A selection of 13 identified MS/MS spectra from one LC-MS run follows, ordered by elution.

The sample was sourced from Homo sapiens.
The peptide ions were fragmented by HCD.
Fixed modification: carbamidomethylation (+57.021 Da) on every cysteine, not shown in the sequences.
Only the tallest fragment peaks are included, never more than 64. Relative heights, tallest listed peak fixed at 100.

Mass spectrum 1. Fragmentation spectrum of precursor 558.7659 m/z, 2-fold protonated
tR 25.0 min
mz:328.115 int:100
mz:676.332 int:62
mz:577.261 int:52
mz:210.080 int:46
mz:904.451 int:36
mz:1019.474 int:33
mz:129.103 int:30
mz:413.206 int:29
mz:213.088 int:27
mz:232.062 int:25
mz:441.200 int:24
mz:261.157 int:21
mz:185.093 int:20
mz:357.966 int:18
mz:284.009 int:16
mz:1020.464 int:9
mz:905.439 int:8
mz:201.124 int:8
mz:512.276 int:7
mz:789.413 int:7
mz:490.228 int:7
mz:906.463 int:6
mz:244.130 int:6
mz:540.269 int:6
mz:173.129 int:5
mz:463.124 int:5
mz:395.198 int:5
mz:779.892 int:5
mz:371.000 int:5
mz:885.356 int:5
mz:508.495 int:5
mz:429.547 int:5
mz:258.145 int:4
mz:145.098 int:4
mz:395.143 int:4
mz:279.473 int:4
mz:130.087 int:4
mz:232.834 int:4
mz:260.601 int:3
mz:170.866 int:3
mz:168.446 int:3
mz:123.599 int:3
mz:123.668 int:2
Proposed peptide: PDDIVSNDNK
Estimated confidence: very high, 99%
Calculated mass: 1115.5095 Da
Stretches of unproven order: N7-D8, N9-K10
Annotation:
328.115 → b(3)
676.332 → y(6)
577.261 → y(5)
1019.474 → y(9)
129.103 → y(1)-H2O
413.206 → a(4)
213.088 → b(2)
441.200 → b(4)
261.157 → y(2)
185.093 → a(2)
512.276 → a(5)
789.413 → y(7)
490.228 → y(4)
244.130 → y(2)-NH3
540.269 → b(5)
130.087 → y(1)-NH3

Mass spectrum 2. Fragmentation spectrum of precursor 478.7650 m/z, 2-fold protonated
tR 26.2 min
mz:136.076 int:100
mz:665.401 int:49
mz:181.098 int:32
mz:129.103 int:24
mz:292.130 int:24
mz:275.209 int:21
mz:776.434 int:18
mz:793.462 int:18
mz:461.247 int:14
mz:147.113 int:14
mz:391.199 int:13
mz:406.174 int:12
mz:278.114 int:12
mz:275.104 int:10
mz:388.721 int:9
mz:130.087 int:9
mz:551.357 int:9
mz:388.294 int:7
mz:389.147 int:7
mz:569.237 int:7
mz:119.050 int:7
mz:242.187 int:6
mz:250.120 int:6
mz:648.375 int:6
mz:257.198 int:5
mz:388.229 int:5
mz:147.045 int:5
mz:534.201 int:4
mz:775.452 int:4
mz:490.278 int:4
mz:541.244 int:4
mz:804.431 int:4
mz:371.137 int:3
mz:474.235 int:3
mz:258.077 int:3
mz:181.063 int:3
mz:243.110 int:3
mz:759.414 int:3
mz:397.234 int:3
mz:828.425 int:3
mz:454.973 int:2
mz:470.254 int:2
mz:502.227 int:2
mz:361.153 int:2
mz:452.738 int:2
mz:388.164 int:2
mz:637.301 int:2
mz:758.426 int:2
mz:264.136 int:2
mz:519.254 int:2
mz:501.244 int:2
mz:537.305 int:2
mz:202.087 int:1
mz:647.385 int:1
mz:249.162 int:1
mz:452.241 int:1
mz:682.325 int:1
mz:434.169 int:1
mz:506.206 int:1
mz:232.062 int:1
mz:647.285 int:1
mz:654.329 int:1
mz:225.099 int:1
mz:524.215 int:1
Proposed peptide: YQNYIKK
Estimated confidence: very high, 99%
Calculated mass: 955.5127 Da
Stretches of unproven order: none
Annotation:
136.076 → imm(Y)
665.401 → y(5)
129.103 → y(1)-H2O
292.130 → b(2)
275.209 → y(2)
776.434 → y(6)-NH3
793.462 → y(6)
147.113 → y(1)
391.199 → NYI internal
406.174 → b(3)
278.114 → NY internal
275.104 → b(2)-NH3
388.721 → y(6)-NH3^2
130.087 → y(1)-NH3
551.357 → y(4)
388.294 → y(3)
389.147 → b(3)-NH3
569.237 → b(4)
242.187 → IK internal
250.120 → NY-CO internal
648.375 → y(5)-NH3
257.198 → y(2)-H2O
541.244 → a(4)
243.110 → QN internal
397.234 → y(6)^2
470.254 → precursor-NH3^2
388.164 → b(3)-H2O
264.136 → a(2)
682.325 → b(5)
654.329 → a(5)

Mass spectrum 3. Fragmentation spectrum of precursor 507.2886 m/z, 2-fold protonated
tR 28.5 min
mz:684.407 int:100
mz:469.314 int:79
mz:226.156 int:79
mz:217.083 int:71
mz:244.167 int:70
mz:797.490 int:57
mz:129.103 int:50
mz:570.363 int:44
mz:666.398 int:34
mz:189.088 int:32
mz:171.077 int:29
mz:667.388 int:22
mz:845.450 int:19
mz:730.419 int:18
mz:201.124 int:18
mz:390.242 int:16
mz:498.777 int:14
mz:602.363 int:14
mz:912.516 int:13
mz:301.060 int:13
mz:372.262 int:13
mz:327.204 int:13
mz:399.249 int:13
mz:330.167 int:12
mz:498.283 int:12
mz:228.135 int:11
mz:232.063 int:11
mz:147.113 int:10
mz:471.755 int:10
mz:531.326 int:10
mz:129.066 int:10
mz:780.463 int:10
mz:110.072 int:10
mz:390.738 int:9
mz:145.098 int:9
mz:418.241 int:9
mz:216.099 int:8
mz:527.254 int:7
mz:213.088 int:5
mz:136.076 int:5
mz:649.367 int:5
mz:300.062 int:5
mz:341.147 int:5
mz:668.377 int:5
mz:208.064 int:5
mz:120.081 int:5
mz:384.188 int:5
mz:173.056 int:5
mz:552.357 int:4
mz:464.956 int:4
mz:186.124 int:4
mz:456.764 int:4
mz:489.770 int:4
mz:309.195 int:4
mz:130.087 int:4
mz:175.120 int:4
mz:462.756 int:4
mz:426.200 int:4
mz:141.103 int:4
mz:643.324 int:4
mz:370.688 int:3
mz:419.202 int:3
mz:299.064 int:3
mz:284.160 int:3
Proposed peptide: TDINTPKPK
Estimated confidence: very high, 99%
Calculated mass: 1012.5553 Da
Stretches of unproven order: none
Annotation:
684.407 → y(6)
469.314 → y(4)
226.156 → y(2)-H2O
217.083 → b(2)
244.167 → y(2)
797.490 → y(7)
129.103 → y(1)-H2O
570.363 → y(5)
666.398 → y(6)-H2O
189.088 → a(2)
390.242 → y(7)-H2O^2
498.777 → precursor-NH3^2
912.516 → y(8)
372.262 → y(3)
327.204 → TPK internal
399.249 → y(7)^2
330.167 → b(3)
498.283 → precursor-H2O^2
228.135 → IN internal
147.113 → y(1)
780.463 → y(7)-NH3
390.738 → y(7)-NH3^2
216.099 → NT internal
552.357 → y(5)-H2O
456.764 → y(8)^2
309.195 → TPK-H2O internal
130.087 → y(1)-NH3
426.200 → b(4)-H2O

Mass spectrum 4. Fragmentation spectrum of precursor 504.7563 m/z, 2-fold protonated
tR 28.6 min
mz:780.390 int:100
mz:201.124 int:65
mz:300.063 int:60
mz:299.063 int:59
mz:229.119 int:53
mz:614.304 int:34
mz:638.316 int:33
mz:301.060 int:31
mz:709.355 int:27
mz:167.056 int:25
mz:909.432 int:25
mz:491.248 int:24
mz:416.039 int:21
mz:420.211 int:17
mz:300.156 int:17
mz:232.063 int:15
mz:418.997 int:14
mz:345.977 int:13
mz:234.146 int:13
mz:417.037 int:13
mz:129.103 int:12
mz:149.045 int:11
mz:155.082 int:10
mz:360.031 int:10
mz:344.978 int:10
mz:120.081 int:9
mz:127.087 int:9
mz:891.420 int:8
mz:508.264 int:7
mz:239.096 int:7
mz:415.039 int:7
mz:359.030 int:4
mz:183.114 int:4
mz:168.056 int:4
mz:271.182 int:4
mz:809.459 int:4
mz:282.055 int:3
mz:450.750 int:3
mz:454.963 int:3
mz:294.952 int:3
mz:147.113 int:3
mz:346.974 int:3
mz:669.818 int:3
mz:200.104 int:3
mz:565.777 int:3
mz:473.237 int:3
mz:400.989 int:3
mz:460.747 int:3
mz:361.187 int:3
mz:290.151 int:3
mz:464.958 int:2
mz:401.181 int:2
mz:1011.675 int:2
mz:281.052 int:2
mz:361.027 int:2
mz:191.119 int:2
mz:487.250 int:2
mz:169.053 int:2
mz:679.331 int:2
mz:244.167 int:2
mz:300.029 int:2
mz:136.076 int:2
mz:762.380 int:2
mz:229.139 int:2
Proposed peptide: VEAAFAGESK
Estimated confidence: very high, 99%
Calculated mass: 1007.4924 Da
Stretches of unproven order: G7-E8
Annotation:
780.390 → y(8)
201.124 → a(2)
229.119 → b(2)
638.316 → y(6)
709.355 → y(7)
909.432 → y(9)
491.248 → y(5)
420.211 → y(4)
300.156 → b(3)
234.146 → y(2)
129.103 → y(1)-H2O
120.081 → imm(F)
891.420 → y(9)-H2O
147.113 → y(1)
473.237 → y(5)-H2O
361.187 → AAFA internal
290.151 → AAF internal
762.380 → y(8)-H2O

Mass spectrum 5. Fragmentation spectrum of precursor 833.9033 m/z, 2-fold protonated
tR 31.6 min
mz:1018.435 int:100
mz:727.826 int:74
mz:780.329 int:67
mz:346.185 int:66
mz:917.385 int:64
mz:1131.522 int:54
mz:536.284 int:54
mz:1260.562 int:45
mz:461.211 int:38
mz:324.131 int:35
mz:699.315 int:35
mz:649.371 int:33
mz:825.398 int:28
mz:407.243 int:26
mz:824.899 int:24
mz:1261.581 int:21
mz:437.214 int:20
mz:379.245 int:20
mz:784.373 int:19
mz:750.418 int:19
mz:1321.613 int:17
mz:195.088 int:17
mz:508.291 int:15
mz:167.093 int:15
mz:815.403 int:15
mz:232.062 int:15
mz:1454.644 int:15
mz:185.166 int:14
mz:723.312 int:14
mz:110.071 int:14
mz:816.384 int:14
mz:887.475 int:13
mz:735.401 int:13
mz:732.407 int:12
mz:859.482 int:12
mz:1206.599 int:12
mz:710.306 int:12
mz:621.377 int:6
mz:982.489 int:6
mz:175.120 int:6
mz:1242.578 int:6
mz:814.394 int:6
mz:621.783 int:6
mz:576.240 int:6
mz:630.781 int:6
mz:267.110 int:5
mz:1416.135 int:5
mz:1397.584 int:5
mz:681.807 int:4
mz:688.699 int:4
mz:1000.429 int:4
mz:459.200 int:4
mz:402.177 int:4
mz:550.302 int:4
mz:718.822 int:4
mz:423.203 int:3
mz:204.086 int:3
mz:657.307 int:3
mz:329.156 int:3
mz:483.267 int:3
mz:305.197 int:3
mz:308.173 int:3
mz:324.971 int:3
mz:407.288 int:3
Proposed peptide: VIGHEITHGFDDNGR
Estimated confidence: very high, 99%
Calculated mass: 1665.7859 Da
Stretches of unproven order: N13-G14
Annotation:
1018.435 → y(9)
727.826 → y(13)^2
780.329 → y(7)
346.185 → y(3)
917.385 → y(8)
1131.522 → y(10)
536.284 → b(5)
1260.562 → y(11)
461.211 → y(4)
324.131 → GHE internal
699.315 → y(12)^2
649.371 → b(6)
825.398 → precursor-NH3^2
407.243 → b(4)
824.899 → precursor-H2O^2
437.214 → IGHE internal
379.245 → a(4)
784.373 → y(14)^2
750.418 → b(7)
1321.613 → b(12)
195.088 → GH internal
508.291 → a(5)
167.093 → GH-CO internal
1454.644 → y(13)
185.166 → a(2)
723.312 → y(6)
110.071 → imm(H)
887.475 → b(8)
732.407 → b(7)-H2O
859.482 → a(8)
1206.599 → b(11)
621.377 → a(6)
175.120 → y(1)
621.783 → y(11)-H2O^2
576.240 → y(5)
630.781 → y(11)^2
267.110 → HE internal
1000.429 → y(9)-H2O
459.200 → y(8)^2
718.822 → y(13)-H2O^2
329.156 → y(3)-NH3
308.173 → IGH internal

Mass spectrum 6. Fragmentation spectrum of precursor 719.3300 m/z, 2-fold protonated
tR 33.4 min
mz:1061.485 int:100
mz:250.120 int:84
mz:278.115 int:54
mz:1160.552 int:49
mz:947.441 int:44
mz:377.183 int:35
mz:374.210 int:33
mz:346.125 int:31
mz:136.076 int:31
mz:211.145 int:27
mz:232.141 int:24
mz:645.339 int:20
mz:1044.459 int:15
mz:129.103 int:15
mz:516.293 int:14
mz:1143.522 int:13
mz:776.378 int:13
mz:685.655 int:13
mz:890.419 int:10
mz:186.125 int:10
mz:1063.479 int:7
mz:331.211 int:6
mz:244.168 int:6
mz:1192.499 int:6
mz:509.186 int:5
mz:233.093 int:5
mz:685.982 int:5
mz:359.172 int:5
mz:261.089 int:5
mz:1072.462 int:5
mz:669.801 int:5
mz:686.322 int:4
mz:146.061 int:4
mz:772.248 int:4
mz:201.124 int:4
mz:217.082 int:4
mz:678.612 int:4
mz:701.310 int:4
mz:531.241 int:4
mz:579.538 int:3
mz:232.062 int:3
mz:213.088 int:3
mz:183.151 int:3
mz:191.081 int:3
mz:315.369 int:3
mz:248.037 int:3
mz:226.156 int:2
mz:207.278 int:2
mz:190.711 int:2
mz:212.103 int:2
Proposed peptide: NYVNGNMENAVGR
Estimated confidence: high, 90%
Calculated mass: 1436.6467 Da
Stretches of unproven order: N1-Y2, N9-A10, G12-R13
Annotation:
1061.485 → y(10)
250.120 → a(2)
278.115 → b(2)
1160.552 → y(11)
947.441 → y(9)
377.183 → b(3)
136.076 → imm(Y)
232.141 → y(2)
645.339 → y(6)
1044.459 → y(10)-NH3
516.293 → y(5)
1143.522 → y(11)-NH3
776.378 → y(7)
890.419 → y(8)
331.211 → y(3)
359.172 → b(3)-H2O
261.089 → b(2)-NH3
531.241 → y(10)^2

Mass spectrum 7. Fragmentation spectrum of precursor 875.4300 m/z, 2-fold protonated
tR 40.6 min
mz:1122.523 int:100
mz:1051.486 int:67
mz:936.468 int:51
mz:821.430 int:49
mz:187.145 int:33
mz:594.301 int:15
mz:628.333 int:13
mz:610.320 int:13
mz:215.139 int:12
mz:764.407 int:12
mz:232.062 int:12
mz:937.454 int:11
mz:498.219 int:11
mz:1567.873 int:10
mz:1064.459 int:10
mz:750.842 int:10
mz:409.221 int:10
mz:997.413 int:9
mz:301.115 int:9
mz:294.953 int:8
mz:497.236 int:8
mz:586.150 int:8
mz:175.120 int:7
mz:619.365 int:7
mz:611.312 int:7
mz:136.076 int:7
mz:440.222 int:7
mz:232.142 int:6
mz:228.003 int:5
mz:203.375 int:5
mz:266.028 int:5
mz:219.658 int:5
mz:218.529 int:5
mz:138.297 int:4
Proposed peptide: TLGENIADN[Deamidated]GGLGQAYR
Estimated confidence: very high, 99%
Calculated mass: 1748.8329 Da
Stretches of unproven order: T1-L2, G3-I6, D8-N9, G11-L12, G13-Q14, A15-Y16
Annotation:
1122.523 → y(11)
1051.486 → y(10)
821.430 → y(8)
187.145 → a(2)
594.301 → y(5)
628.333 → b(6)
610.320 → b(6)-H2O
215.139 → b(2)
764.407 → y(7)
498.219 → b(5)-NH3
409.221 → y(3)
301.115 → GEN internal
497.236 → b(5)-H2O
175.120 → y(1)
611.312 → b(6)-NH3
136.076 → imm(Y)

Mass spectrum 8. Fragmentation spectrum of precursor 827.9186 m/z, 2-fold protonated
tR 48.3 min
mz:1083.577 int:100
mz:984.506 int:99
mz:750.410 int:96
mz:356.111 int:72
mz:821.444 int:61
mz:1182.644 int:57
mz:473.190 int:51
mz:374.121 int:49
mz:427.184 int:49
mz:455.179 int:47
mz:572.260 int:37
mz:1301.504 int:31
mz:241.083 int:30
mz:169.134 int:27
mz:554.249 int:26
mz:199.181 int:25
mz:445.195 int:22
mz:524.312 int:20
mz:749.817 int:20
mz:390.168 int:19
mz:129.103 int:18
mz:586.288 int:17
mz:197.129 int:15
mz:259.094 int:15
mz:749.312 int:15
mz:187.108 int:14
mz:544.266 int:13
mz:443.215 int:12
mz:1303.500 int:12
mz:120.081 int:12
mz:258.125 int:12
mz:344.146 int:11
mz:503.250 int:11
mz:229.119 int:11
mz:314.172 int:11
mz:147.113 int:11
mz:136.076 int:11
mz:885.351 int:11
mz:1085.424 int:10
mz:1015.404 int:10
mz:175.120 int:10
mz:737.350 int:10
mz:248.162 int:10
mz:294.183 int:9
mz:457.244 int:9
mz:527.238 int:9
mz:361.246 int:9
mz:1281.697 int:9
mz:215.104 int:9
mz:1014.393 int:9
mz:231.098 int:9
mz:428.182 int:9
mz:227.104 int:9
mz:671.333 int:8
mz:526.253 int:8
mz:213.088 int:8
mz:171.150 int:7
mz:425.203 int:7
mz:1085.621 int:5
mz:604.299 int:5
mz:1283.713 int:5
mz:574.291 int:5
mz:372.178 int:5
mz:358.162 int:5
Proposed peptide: EEDVVVYAPEYLTK
Estimated confidence: very high, 99%
Calculated mass: 1653.8138 Da
Stretches of unproven order: P9-E10
Annotation:
1083.577 → y(9)
984.506 → y(8)
750.410 → y(6)
356.111 → b(3)-H2O
821.444 → y(7)
1182.644 → y(10)
473.190 → b(4)
374.121 → b(3)
455.179 → b(4)-H2O
572.260 → b(5)
241.083 → b(2)-H2O
554.249 → b(5)-H2O
445.195 → a(4)
524.312 → y(4)
390.168 → PEY internal
129.103 → y(1)-H2O
259.094 → b(2)
187.108 → DV-CO internal
544.266 → a(5)
443.215 → EDVV internal
344.146 → EDV internal
503.250 → PEYL internal
314.172 → DVV internal
147.113 → y(1)
136.076 → imm(Y)
248.162 → y(2)
361.246 → y(3)
215.104 → DV internal
231.098 → a(2)
227.104 → PE internal
671.333 → b(6)
604.299 → PEYLT internal

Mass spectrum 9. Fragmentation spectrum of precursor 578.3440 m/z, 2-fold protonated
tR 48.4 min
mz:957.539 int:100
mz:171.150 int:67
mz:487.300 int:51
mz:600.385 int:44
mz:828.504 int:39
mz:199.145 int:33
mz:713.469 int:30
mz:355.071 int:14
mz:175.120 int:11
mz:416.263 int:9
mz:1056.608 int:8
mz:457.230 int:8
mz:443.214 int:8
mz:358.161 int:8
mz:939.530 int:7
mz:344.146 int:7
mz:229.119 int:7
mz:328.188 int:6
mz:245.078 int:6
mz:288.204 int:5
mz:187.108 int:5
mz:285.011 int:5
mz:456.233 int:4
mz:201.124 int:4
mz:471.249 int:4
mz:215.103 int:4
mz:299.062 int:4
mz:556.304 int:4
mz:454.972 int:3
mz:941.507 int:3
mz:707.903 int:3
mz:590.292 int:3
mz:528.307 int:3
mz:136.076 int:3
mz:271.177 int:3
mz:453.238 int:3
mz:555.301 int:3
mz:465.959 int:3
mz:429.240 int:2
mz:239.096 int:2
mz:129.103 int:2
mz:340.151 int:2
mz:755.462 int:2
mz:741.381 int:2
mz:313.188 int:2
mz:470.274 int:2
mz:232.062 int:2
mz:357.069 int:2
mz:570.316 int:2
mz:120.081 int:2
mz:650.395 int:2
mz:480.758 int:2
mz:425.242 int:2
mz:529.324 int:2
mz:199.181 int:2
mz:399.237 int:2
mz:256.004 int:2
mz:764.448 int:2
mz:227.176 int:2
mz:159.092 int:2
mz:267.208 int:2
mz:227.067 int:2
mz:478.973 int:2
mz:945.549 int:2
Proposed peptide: VVEDLIAQIR
Estimated confidence: very high, 99%
Calculated mass: 1154.6659 Da
Stretches of unproven order: none
Annotation:
957.539 → y(8)
171.150 → a(2)
487.300 → y(4)
600.385 → y(5)
828.504 → y(7)
199.145 → b(2)
713.469 → y(6)
175.120 → y(1)
416.263 → y(3)
1056.608 → y(9)
457.230 → VEDL internal
443.214 → b(4)
358.161 → EDL internal
939.530 → y(8)-H2O
344.146 → VED internal
229.119 → VE internal
328.188 → b(3)
245.078 → ED internal
288.204 → y(2)
201.124 → VE-CO internal
471.249 → EDLI internal
556.304 → b(5)
528.307 → a(5)
271.177 → y(2)-NH3
340.151 → EDL-H2O internal
313.188 → IAQ internal
470.274 → y(4)-NH3
199.181 → LI-CO internal
399.237 → y(3)-NH3
227.176 → LI internal
227.067 → ED-H2O internal

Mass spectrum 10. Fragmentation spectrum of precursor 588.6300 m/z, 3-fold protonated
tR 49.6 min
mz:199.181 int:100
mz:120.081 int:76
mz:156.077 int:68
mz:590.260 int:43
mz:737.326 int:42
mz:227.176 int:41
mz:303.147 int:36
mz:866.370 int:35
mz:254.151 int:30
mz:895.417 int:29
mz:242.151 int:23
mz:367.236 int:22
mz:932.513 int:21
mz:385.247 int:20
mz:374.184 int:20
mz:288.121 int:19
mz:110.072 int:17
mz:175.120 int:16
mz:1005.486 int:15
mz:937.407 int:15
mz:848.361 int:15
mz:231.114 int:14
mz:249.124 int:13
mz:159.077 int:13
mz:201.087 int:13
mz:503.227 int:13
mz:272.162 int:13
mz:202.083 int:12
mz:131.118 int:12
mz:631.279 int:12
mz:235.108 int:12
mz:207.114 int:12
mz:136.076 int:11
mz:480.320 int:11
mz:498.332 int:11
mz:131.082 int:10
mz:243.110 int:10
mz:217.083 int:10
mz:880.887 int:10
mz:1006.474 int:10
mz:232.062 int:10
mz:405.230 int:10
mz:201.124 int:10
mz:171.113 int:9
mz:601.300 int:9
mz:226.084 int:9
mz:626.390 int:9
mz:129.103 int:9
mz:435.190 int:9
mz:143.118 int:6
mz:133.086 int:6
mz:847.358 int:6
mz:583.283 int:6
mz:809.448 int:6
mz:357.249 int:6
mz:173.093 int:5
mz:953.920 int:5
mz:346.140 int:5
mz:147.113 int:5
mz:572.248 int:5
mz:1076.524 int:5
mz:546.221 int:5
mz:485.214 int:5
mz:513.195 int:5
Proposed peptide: IIGTLQNSAEFSEAFH
Estimated confidence: very high, 99%
Calculated mass: 1762.8526 Da
Stretches of unproven order: G3-T4, N7-S8
Annotation:
199.181 → a(2)
120.081 → imm(F)
156.077 → y(1)
590.260 → y(5)
737.326 → y(6)
227.176 → b(2)
303.147 → y(2)
866.370 → y(7)
254.151 → IGT-H2O internal
242.151 → LQ internal
367.236 → b(4)-H2O
385.247 → b(4)
374.184 → y(3)
288.121 → SAE internal
110.072 → imm(H)
937.407 → y(8)
848.361 → y(7)-H2O
159.077 → GT internal
201.087 → AE internal
503.227 → y(4)
272.162 → IGT internal
202.083 → NS internal
235.108 → FS internal
207.114 → FS-CO internal
480.320 → b(5)-H2O
498.332 → b(5)
131.082 → GT-CO internal
243.110 → y(4)-H2O^2
217.083 → SE internal
171.113 → IG internal
626.390 → b(6)
435.190 → SAEF internal
143.118 → IG-CO internal
809.448 → b(8)-H2O
357.249 → a(4)
173.093 → AE-CO internal
572.248 → y(5)-H2O
485.214 → y(4)-H2O

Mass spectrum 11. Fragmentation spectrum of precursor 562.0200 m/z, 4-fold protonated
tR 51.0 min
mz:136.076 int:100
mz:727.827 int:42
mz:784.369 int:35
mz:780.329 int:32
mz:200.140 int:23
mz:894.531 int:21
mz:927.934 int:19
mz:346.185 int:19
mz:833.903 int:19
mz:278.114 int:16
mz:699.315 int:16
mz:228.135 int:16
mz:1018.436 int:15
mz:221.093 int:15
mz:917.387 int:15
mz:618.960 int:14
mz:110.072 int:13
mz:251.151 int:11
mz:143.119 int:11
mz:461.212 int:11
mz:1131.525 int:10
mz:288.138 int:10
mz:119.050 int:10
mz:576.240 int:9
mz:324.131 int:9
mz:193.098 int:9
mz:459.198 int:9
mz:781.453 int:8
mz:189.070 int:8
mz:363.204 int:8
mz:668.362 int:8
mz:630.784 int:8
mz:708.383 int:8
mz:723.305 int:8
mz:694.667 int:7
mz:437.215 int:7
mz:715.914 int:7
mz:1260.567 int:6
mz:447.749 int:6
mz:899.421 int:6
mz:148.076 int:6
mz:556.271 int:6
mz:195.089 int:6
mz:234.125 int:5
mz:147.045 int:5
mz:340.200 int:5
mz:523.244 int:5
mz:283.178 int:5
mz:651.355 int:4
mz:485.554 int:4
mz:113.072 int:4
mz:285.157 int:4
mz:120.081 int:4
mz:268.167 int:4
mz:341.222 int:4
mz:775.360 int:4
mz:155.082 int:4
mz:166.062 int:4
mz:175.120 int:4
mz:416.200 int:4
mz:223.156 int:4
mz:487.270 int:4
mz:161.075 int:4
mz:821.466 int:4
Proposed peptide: YGGIGMVIGHEITHGFDDNGR
Estimated confidence: very high, 99%
Calculated mass: 2244.0382 Da
Stretches of unproven order: N19-G20
Annotation:
136.076 → imm(Y)
727.827 → y(13)^2
784.369 → y(14)^2
780.329 → y(7)
927.934 → y(17)^2
346.185 → y(3)
833.903 → y(15)^2
278.114 → b(3)
699.315 → y(12)^2
228.135 → GGI internal
1018.436 → y(9)
221.093 → b(2)
917.387 → y(8)
618.960 → y(17)^3
110.072 → imm(H)
461.212 → y(4)
1131.525 → y(10)
288.138 → GMV internal
576.240 → y(5)
324.131 → GHE internal
193.098 → a(2)
459.198 → y(8)^2
189.070 → GM internal
630.784 → y(11)^2
723.305 → y(6)
694.667 → y(20)^3
437.215 → IGHE internal
1260.567 → y(11)
899.421 → y(16)^2
556.271 → y(15)^3
195.089 → GH internal
523.244 → y(14)^3
485.554 → y(13)^3
285.157 → GGIG internal
120.081 → imm(F)
775.360 → y(14)-H2O^2
175.120 → y(1)
161.075 → GM-CO internal

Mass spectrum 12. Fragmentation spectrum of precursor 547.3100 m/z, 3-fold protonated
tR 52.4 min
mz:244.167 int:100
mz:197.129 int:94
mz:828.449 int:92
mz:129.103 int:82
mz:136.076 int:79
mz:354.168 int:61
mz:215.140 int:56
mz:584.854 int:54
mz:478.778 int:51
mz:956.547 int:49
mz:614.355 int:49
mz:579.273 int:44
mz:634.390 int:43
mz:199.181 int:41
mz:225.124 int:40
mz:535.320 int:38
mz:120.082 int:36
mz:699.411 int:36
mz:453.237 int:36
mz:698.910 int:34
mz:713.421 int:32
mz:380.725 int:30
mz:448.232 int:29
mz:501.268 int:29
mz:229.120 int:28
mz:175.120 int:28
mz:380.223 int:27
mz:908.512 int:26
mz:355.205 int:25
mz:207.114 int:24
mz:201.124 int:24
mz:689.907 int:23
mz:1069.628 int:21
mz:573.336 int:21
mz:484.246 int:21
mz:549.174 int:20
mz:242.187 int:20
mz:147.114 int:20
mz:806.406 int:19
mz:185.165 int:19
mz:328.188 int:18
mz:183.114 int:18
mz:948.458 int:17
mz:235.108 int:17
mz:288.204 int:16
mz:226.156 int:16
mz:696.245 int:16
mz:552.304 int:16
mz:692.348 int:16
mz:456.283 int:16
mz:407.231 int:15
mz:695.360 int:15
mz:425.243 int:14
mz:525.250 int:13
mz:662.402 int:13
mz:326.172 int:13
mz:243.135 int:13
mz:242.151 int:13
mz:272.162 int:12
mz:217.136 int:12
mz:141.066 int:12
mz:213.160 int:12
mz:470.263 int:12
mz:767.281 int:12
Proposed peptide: ELEVVLKDVLQEPK selected as M+1
Estimated confidence: high, 90%
Calculated mass: 1637.9240 Da
Stretches of unproven order: E1-L2, Q11-E12
Annotation:
244.167 → y(2)
828.449 → y(7)
129.103 → y(1)-H2O
354.168 → b(3)-H2O
215.140 → a(2)
584.854 → y(10)^2
478.778 → y(8)^2
956.547 → y(8)
614.355 → y(5)
634.390 → y(11)^2
225.124 → b(2)-H2O
535.320 → y(9)^2
699.411 → y(12)^2 isotope
453.237 → b(4)-H2O
698.910 → y(12)^2
713.421 → y(6)
501.268 → y(4)
229.120 → EV internal
908.512 → b(8)-H2O
201.124 → EV-CO internal
689.907 → y(12)-H2O^2
1069.628 → y(9)
484.246 → y(4)-NH3
242.187 → LK internal
147.114 → y(1)
185.165 → VL-CO internal
328.188 → EVV internal
226.156 → y(2)-H2O
552.304 → b(5)-H2O
456.283 → VLKD internal
243.135 → b(2)
242.151 → LQ internal
213.160 → VL internal
470.263 → y(8)-NH3^2

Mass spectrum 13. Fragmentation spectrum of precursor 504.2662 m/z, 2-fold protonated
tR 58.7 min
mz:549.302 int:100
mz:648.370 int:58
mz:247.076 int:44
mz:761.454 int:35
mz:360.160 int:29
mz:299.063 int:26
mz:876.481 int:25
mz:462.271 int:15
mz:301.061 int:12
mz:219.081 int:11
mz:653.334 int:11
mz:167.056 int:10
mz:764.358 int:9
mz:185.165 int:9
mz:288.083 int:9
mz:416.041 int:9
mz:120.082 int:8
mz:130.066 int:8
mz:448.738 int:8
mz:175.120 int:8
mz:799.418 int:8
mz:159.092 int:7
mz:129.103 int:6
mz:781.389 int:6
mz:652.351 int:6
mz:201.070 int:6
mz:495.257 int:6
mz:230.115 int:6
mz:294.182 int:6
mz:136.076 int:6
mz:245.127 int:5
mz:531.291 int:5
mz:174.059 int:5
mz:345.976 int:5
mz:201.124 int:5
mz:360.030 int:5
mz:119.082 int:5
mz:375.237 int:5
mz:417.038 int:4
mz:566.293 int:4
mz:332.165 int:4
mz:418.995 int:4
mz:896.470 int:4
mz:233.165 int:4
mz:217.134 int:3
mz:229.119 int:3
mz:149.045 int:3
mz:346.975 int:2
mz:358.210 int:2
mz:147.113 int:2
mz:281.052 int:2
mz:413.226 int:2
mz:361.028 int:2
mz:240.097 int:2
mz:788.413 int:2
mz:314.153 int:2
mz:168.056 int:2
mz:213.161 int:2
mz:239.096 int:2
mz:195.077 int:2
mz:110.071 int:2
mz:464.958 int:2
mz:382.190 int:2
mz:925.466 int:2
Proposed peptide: MDLVSSLSR
Estimated confidence: very high, 99%
Calculated mass: 1006.5117 Da
Stretches of unproven order: L7-S8
Annotation:
549.302 → y(5)
648.370 → y(6)
247.076 → b(2)
761.454 → y(7)
360.160 → b(3)
876.481 → y(8)
462.271 → y(4)
219.081 → a(2)
185.165 → LV-CO internal
175.120 → y(1)
495.257 → precursor-H2O^2
245.127 → y(2)-NH3
531.291 → y(5)-H2O
201.124 → SL internal
375.237 → y(3)
332.165 → a(3)
229.119 → DL internal
358.210 → y(3)-NH3
213.161 → LV internal